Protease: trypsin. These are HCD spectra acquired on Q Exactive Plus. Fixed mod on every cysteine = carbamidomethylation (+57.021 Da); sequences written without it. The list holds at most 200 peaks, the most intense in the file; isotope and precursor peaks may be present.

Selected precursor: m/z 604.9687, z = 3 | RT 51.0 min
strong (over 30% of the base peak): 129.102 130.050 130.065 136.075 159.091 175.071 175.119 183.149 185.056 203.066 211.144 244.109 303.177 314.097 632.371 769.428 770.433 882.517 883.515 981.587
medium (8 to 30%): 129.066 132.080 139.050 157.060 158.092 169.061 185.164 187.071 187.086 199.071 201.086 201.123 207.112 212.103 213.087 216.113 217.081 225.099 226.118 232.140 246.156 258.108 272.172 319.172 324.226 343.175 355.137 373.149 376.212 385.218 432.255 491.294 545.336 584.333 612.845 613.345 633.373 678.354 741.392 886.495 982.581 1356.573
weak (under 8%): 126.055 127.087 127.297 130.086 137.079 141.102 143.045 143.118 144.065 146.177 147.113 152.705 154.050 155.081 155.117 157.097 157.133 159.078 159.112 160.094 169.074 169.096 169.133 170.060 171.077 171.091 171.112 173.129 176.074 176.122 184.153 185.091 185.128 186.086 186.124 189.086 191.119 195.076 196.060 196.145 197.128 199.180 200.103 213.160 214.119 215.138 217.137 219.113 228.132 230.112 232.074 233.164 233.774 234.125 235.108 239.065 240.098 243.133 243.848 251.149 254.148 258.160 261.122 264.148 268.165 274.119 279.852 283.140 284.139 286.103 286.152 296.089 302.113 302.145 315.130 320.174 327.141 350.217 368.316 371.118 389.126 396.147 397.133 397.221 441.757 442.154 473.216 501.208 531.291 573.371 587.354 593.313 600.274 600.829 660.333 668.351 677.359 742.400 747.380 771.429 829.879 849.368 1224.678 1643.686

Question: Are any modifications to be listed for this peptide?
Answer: No.

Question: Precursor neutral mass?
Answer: Using (m/z − 1.00728) × 3, the mass is 1811.884 Da.

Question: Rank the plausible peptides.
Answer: DSEGAEGWVLHSLLSGR
Confidence in the match: 0.99

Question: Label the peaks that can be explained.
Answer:
* 175.119 = y1
* 232.140 = y2
* 319.172 = y3
* 432.255 = y4
* 545.336 = y5
* 632.371 = y6
* 769.428 = y7
* 385.218 = y7^2
* 882.517 = y8
* 441.757 = y8^2
* 981.587 = y9
* 491.294 = y9^2
* 584.333 = y10^2
* 1224.678 = y11
* 612.845 = y11^2
* 677.359 = y12^2
* 741.392 = y14^2
* 203.066 = b2
* 389.126 = b4
* 158.092 = y1-17
* 302.145 = y3-17
* 376.212 = y7-18^2
* 668.351 = y12-18^2
* 185.056 = b2-18
* 314.097 = b3-18
* 371.118 = b4-18
* 442.154 = b5-18
* 175.071 = a2
* 129.066 = internal-GA
* 159.078 = internal-EG-28
* 169.061 = internal-EG-18
* 173.129 = internal-SL-28
* 185.164 = internal-VL-28
* 187.071 = internal-EG
* 189.086 = internal-SE-28
* 199.071 = internal-SE-18
* 201.086 = internal-AE
* 201.123 = internal-SL
* 213.160 = internal-VL
* 216.113 = internal-GW-28
* 217.081 = internal-SE
* 225.099 = internal-HS
* 240.098 = internal-EGA-18
* 244.109 = internal-GW
* 251.149 = internal-LH
* 258.108 = internal-EGA
* 258.160 = internal-WV-28
* 286.152 = internal-WV
* 315.130 = internal-GAEG
* 343.175 = internal-GWV
* 350.217 = internal-VLH
* 355.137 = internal-EGW-18
* 373.149 = internal-EGW
* 159.091 = immonium W
* 160.094 = immonium W M+1
* 176.074 = a2 M+1
* 176.122 = y1 M+1
* 320.174 = y3 M+1
* 613.345 = y11^2 M+1
* 633.373 = y6 M+1
* 770.433 = y7 M+1
* 771.429 = y7 M+2
* 883.515 = y8 M+1

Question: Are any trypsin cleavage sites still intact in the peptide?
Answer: No site was missed.

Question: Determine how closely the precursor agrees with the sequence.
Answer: Calculation gives m/z 604.9674, hence an error of +2.2 ppm.